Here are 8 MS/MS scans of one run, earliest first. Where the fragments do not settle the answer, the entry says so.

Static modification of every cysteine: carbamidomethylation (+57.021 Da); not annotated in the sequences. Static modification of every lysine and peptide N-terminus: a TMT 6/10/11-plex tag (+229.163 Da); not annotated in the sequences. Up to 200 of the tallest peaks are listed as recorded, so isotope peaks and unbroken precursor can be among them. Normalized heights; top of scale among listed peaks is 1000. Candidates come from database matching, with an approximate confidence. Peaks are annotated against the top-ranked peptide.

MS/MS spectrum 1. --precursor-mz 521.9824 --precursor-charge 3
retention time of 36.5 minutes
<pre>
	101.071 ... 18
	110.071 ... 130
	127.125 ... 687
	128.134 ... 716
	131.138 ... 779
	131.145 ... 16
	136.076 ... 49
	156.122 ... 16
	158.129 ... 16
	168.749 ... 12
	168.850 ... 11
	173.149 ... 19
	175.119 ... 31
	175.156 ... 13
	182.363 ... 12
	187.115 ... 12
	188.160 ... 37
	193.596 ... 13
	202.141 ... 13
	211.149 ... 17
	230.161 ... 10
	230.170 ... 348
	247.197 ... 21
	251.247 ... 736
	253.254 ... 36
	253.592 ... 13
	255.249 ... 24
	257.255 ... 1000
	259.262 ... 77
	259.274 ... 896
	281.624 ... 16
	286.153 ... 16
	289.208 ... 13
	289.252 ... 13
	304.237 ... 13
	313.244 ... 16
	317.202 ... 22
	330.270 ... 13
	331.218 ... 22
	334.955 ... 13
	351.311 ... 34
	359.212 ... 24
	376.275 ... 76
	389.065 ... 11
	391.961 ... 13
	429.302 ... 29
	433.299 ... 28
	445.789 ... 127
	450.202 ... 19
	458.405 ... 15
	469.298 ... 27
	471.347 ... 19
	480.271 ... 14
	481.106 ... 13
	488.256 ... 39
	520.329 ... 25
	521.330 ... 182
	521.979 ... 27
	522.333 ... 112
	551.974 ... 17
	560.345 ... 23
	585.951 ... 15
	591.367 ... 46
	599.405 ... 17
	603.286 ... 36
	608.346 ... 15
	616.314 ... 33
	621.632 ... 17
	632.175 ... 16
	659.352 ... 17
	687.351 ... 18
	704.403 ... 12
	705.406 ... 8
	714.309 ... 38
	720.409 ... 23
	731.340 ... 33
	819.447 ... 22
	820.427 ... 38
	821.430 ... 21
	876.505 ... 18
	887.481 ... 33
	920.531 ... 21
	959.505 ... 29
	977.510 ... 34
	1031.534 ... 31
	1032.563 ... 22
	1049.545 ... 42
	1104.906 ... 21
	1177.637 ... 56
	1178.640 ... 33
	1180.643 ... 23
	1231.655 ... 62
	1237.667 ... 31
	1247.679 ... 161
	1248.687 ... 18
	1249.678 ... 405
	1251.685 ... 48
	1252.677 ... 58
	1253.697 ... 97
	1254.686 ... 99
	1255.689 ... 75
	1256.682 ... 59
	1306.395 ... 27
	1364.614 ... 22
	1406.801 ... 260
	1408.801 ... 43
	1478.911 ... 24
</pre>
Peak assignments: y1 +K 376.275, y2 +G 433.299, y3 +S 520.329, y4 +A 591.367, y5 +E 720.409, y7 +EQ 977.510, y7-H2O 959.505, precursor(3+) 521.979, imm(Q) 101.071, tag ion 230.170, reporter ion 127.125, reporter ion 128.134, reporter ion 131.138, reporter ion 131.145
Leading candidate: KEQEASGK [90%]
PTMs: only the fixed ones | Chemical formula: C59[13C]12H121N14[15N]3O21 | Monoisotopic mass: 1562.9237 Da | Explained intensity: 31% | Species: Mytilus galloprovincialis | Order not shown by the fragments: E2-Q3

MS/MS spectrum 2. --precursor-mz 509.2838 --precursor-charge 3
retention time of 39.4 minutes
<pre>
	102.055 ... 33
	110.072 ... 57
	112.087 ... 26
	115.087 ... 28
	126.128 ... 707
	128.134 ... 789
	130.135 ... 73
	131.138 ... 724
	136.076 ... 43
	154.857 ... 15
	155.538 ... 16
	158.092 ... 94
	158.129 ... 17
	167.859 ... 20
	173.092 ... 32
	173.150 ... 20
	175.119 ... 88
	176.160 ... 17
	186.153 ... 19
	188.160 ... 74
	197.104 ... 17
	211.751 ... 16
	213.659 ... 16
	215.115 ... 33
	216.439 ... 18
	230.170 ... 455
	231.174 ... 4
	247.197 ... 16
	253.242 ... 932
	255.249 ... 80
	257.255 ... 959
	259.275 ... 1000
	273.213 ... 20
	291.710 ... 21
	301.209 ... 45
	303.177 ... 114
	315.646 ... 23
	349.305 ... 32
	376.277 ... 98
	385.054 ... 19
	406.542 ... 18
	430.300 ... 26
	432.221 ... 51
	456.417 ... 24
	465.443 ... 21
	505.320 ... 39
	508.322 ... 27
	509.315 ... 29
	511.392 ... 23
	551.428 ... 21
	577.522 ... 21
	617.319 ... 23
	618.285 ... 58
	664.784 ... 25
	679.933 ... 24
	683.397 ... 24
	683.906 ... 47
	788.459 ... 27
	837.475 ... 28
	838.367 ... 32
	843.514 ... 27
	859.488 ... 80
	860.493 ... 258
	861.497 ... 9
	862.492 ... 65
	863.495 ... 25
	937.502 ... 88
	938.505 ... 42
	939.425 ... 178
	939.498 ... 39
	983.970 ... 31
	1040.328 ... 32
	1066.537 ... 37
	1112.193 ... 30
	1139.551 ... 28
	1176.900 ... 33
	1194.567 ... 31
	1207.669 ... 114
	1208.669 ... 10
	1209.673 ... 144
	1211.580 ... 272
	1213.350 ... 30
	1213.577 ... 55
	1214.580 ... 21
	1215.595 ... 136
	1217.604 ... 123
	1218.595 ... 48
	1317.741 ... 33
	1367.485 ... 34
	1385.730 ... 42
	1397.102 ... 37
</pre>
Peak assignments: nothing assigned
Leading candidate: unknown

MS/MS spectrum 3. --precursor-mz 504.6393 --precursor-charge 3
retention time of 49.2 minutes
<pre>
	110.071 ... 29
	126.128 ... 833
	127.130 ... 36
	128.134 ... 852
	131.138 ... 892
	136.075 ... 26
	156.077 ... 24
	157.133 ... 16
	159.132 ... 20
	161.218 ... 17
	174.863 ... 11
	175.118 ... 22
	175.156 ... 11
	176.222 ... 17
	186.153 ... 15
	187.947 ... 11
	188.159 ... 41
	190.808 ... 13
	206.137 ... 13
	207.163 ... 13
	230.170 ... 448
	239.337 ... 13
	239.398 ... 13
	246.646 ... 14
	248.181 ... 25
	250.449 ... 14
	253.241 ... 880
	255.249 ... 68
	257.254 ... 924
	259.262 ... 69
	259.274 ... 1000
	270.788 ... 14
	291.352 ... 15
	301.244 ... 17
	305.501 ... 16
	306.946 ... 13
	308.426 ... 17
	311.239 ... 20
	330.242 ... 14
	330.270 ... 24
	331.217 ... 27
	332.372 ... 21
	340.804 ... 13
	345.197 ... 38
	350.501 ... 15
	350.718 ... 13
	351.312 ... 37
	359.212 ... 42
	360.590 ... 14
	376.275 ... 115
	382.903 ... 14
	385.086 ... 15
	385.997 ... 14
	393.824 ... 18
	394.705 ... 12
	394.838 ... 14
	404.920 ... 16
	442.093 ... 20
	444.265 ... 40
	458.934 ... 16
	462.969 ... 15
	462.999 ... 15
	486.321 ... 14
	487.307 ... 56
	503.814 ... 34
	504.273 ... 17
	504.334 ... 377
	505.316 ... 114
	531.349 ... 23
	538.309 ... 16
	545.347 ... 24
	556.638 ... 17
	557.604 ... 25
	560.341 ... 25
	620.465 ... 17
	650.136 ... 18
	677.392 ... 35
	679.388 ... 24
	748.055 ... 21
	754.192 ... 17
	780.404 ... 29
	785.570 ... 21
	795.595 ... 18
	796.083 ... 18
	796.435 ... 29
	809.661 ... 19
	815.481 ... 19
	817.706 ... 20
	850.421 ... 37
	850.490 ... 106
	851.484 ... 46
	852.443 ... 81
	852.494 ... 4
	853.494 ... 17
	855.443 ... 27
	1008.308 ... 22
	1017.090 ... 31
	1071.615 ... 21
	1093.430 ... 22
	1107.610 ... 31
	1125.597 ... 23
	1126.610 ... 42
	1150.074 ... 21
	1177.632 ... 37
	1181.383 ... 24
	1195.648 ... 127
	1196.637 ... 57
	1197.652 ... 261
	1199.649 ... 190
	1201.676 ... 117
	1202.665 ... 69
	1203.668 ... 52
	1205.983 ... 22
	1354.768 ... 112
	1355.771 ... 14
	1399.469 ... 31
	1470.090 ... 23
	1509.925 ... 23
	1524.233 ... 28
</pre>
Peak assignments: nothing assigned
Leading candidate: no reliable match

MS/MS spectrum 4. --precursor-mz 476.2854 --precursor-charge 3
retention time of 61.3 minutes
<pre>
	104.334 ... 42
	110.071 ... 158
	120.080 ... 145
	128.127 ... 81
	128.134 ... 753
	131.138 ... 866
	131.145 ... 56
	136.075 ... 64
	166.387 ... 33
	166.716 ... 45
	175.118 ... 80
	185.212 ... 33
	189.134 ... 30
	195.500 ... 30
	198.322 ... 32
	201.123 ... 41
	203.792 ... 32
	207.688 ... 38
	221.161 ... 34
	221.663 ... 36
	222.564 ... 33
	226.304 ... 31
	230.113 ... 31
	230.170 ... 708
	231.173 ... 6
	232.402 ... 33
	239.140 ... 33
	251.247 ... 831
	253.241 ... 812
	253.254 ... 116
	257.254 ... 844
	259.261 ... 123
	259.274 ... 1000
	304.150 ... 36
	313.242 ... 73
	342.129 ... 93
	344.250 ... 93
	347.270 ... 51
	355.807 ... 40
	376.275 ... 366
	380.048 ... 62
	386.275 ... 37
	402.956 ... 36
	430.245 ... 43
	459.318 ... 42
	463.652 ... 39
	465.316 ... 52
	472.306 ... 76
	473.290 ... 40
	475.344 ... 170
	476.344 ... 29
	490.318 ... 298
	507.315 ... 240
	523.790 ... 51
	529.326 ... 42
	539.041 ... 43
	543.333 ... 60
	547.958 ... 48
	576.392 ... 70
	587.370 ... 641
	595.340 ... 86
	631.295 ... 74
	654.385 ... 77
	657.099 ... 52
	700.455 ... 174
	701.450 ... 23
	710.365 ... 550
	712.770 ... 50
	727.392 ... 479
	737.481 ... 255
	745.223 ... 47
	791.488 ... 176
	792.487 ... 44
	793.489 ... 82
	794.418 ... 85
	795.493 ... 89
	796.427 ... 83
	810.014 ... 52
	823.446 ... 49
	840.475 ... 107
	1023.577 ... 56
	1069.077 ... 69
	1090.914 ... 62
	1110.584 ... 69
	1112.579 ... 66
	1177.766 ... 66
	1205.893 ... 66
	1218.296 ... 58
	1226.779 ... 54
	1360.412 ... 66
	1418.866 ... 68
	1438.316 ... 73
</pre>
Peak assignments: y1 +K 376.275, y2 +N 490.318, y3 +P 587.370, y4 +L 700.455, b1 +R 386.275, b4 +PED 727.392, b5 +L 840.475, y2-H2O 472.306, y2-NH3 473.290, b2-H2O 465.316, b3-NH3 595.340, b4-NH3 710.365, b5-NH3 823.446, internal PED 342.129, tag ion 230.170, reporter ion 128.127, reporter ion 128.134, reporter ion 131.138, reporter ion 131.145, tag ion+i 231.173
Leading candidate: RPEDLPNK [90%]
PTMs: only the fixed ones | Chemical formula: C57[13C]8H109N15[15N]2O18 | Monoisotopic mass: 1425.8346 Da | Explained intensity: 41% | Species: Mytilus galloprovincialis | Order not shown by the fragments: P2-D4

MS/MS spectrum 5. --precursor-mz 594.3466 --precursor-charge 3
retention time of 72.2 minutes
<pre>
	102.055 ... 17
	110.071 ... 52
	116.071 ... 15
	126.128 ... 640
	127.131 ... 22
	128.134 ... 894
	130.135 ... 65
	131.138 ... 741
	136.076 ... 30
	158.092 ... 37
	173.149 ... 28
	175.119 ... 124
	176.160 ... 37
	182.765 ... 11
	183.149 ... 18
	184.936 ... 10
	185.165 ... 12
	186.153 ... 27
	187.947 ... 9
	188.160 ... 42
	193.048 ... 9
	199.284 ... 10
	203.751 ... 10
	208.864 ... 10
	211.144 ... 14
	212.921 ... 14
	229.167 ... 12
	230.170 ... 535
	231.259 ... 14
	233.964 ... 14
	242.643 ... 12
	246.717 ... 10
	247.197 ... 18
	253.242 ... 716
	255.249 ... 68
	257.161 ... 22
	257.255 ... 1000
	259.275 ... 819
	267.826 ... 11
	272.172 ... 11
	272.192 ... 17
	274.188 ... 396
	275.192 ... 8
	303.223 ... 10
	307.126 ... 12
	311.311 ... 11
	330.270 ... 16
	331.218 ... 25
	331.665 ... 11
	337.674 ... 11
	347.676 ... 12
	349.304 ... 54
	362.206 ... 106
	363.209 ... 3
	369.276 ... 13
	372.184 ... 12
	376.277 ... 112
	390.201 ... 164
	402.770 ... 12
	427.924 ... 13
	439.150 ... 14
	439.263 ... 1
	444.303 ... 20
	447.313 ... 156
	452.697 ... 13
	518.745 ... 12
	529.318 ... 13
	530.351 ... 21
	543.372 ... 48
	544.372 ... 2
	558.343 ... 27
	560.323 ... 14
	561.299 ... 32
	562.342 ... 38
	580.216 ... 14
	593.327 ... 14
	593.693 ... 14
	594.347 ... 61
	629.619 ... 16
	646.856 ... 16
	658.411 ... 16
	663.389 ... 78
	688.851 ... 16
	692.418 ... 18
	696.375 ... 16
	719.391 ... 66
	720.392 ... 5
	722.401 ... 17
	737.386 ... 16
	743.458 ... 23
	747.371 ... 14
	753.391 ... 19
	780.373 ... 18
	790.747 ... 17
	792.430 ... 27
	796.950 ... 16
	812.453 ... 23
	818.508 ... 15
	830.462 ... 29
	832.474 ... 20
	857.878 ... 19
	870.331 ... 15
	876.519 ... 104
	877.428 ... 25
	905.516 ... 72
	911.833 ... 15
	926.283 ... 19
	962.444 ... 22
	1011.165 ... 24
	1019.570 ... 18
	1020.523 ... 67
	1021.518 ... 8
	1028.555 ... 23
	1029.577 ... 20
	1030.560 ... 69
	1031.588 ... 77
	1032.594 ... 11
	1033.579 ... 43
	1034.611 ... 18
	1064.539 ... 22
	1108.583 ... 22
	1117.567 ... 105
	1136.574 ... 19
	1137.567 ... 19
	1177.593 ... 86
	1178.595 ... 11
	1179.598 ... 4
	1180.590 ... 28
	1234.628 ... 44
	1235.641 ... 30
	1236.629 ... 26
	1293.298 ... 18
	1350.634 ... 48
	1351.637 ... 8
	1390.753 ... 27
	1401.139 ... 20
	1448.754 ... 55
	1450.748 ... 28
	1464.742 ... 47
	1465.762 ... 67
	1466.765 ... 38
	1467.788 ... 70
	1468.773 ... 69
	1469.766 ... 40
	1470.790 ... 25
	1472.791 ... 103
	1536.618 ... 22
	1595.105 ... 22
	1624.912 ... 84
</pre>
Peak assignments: y1 +K 376.277, y2 +A 447.313, y3 +D 562.342, y4 +T 663.389, y5 +E 792.430, y6 +L 905.516, b4 876.519, precursor(3+) 594.347, imm(E) 102.055, tag ion 230.170, reporter ion 126.128, reporter ion 127.131, reporter ion 128.134, reporter ion 130.135, reporter ion 131.138
Leading candidate: SKSDLETDAK [90%]
PTMs: only the fixed ones | Chemical formula: C68[13C]12H136N15[15N]3O26 | Monoisotopic mass: 1780.0187 Da | Explained intensity: 35% | Species: Mytilus galloprovincialis | Order not shown by the fragments: S1-D4

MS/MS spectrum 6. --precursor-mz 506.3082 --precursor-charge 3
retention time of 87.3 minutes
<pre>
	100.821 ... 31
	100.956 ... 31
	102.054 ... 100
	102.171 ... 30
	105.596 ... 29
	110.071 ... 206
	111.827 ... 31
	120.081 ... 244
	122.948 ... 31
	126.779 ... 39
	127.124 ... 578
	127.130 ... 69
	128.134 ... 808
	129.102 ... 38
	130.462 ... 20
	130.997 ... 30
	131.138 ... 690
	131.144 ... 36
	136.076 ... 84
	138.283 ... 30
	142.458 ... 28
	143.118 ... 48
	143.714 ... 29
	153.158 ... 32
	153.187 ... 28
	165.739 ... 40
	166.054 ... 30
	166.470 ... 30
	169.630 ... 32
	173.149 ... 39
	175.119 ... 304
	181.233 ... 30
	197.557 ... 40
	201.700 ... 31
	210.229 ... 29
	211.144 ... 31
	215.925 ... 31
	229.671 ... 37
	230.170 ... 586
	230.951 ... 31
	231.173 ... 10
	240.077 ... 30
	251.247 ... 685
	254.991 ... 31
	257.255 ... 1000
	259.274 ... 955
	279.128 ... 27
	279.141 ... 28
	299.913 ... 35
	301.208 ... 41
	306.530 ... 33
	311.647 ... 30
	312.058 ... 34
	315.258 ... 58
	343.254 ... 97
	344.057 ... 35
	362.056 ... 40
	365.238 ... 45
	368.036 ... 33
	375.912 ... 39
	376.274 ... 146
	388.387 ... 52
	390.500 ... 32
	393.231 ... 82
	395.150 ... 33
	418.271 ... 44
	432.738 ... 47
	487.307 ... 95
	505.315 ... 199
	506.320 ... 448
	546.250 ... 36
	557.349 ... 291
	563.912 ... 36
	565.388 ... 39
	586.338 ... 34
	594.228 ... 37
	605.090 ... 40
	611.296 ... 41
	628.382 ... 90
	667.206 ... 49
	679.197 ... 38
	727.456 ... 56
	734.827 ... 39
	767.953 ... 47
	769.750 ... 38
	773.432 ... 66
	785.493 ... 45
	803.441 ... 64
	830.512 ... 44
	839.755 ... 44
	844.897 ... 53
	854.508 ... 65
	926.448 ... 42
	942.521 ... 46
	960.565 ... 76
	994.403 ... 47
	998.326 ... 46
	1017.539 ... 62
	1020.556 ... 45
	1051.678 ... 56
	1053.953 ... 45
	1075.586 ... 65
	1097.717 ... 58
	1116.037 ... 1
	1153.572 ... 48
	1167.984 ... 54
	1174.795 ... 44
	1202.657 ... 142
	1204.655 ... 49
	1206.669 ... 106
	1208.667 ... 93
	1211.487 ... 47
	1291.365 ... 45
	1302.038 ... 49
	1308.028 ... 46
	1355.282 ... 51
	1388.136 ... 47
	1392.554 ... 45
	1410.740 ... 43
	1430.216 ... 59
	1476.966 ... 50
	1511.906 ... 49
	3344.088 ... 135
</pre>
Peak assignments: y1 +R 175.119, y6 960.565, y7 +D 1075.586, b1 +L 343.254, b3 +VD 557.349, b4 +A 628.382, b5 +V 727.456, y4-NH3 773.432, a1 315.258, imm(E) 102.054, tag ion 230.170, reporter ion 127.124, reporter ion 127.130, reporter ion 128.134, reporter ion 131.138, reporter ion 131.144, tag ion+i 231.173
Leading candidate: LVDAVEKER [85%]
PTMs: only the fixed ones | Chemical formula: C61[13C]8H119N15[15N]2O20 | Monoisotopic mass: 1515.9026 Da | Explained intensity: 33% | Order not shown by the fragments: E6-E8

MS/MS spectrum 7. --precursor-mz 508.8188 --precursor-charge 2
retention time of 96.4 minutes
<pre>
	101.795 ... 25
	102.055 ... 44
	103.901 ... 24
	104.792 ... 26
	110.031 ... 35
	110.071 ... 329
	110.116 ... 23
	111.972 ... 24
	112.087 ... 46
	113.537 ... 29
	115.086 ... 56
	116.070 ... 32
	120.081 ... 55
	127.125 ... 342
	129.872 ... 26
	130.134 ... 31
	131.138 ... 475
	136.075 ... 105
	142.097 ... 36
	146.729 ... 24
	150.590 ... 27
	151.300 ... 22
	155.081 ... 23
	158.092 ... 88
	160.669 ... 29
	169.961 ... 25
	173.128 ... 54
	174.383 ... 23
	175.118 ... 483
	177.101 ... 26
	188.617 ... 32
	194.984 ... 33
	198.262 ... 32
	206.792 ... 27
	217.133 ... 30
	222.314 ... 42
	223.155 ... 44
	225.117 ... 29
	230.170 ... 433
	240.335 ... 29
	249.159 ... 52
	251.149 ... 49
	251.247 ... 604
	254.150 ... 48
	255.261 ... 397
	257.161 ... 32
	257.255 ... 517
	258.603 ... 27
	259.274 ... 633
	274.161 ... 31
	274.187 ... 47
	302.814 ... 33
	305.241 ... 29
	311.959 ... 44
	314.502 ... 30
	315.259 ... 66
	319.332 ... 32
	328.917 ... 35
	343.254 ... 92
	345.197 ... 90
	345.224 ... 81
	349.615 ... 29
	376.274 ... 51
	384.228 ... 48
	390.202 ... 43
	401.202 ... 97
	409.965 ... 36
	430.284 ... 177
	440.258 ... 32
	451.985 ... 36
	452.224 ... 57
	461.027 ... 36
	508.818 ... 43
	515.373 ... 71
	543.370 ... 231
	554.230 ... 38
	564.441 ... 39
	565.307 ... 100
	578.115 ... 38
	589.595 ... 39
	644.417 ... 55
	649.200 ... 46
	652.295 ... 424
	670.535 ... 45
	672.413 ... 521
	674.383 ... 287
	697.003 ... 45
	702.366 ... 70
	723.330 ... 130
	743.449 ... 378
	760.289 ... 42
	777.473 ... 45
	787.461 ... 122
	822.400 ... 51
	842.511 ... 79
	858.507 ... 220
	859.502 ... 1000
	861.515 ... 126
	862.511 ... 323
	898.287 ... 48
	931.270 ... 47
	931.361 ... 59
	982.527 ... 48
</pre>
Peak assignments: y1 +R 175.118, y2 +V 274.187, y3 +A 345.224, y6 +SIE 674.383, b1 +I 343.254, b2 +S 430.284, b3 +I 543.370, b4 +E 672.413, b5 +A 743.449, b6 +V 842.511, y1-NH3 158.092, y2-NH3 257.161, a1 315.259, a3 515.373, a4 644.417, precursor(2+) 508.818, internal SIEA 401.202, imm(E) 102.055, imm(R-NH3) 112.087, tag ion 230.170, reporter ion 127.125, reporter ion 130.134, reporter ion 131.138
Leading candidate: ISIEAVR [60%]

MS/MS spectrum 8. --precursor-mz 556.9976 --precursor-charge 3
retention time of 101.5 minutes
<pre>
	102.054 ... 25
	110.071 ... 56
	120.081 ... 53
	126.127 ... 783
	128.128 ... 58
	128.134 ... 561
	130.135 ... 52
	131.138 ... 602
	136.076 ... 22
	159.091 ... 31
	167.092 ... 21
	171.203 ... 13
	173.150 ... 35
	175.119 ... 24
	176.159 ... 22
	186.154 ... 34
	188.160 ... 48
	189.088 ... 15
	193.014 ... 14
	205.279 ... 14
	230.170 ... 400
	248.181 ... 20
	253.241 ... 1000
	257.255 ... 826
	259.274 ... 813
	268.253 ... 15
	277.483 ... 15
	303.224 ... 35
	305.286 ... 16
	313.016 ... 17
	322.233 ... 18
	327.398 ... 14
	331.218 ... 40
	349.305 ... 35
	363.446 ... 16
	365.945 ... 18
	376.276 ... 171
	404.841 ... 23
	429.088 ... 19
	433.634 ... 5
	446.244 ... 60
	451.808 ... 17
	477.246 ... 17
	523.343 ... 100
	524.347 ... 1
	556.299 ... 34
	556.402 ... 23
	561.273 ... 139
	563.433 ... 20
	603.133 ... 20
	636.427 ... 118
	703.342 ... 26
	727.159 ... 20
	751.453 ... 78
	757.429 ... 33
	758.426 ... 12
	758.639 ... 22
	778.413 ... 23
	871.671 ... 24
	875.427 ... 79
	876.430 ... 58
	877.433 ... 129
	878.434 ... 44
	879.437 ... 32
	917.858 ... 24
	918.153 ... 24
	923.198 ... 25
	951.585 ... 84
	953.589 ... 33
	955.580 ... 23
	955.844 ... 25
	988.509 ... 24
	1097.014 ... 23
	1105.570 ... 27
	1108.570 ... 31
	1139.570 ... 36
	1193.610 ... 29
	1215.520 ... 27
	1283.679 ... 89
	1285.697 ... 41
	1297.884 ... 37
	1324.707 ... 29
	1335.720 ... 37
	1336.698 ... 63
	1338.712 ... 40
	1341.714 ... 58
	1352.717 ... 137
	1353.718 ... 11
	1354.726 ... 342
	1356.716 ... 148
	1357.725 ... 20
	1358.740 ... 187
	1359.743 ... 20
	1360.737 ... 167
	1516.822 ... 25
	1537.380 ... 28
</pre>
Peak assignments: y1 +K 376.276, y2 +F 523.343, y3 +L 636.427, y4 +D 751.453, b1 +T 331.218, b2 +D 446.244, b3 +D 561.273, a1 303.224, imm(F) 120.081, tag ion 230.170, reporter ion 126.127, reporter ion 128.128, reporter ion 128.134, reporter ion 130.135, reporter ion 131.138, y2+i 524.347
Leading candidate: TDDKDLFK [90%]
PTMs: only the fixed ones | Chemical formula: C67[13C]12H128N13[15N]3O22 | Monoisotopic mass: 1667.9703 Da | Explained intensity: 36% | Order not shown by the fragments: none

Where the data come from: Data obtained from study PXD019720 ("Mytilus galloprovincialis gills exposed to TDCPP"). The sample was prepared from Mytilus galloprovincialis. Sample conditions: run type: fraction series; material: gills; mixed conditions: control, solvent control (acetone) and TDCPP 10 µg/L at 7 and 28 days; extract: high pH reversed-phase peptide fraction; fraction: fraction 4. Digest: trypsin. Recorded on LTQ Orbitrap Elite.